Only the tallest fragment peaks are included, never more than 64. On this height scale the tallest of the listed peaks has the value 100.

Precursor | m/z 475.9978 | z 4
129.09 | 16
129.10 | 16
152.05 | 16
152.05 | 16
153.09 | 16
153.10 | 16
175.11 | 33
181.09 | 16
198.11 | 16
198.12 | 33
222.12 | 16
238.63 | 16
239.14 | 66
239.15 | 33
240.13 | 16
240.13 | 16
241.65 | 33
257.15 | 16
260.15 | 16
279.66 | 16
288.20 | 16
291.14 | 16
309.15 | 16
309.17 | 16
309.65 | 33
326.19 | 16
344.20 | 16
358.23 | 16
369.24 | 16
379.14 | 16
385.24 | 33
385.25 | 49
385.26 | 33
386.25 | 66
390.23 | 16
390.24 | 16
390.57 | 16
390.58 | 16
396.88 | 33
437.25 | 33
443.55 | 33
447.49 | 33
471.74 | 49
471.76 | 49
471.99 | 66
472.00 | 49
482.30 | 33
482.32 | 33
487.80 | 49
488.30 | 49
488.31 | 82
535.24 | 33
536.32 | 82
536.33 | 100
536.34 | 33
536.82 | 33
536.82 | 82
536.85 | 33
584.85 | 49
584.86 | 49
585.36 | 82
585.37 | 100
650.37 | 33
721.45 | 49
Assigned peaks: 239.15 b2-18 | 240.13 b2-17 | 241.65 y4^2 | 288.20 y2 | 385.26 y3 | 390.24 y11^3 | 471.74 precursor-17^4 | 471.99 precursor-17^4+i | 482.30 y4 | 487.80 y9^2 | 488.30 y9^2+i | 535.24 b4-17 | 536.32 y10^2 | 584.85 y11^2
Top candidate: QKS(+79.97)KT(+79.97)PPPRPAAPPLR 90%
Calculated monoisotopic mass: 1899.9485 Da
Share of listed intensity explained: 25%
Bonds covered: 6 of 15
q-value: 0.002
From protein: RNA polymerase-associated protein LEO1 (CHLRE_16g694204v5, A0A2K3CSD5)
Location: 446-461
Order not fixed by the main ion series: Q1-T5, P8-A12, L15-R16

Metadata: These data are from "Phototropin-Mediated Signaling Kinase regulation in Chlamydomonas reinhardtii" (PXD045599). The sample under study is from Chlamydomonas reinhardtii. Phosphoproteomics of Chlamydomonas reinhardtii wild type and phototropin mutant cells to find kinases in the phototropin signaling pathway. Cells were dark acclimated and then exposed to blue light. Protease used: trypsin. Recorded on TripleTOF 5600.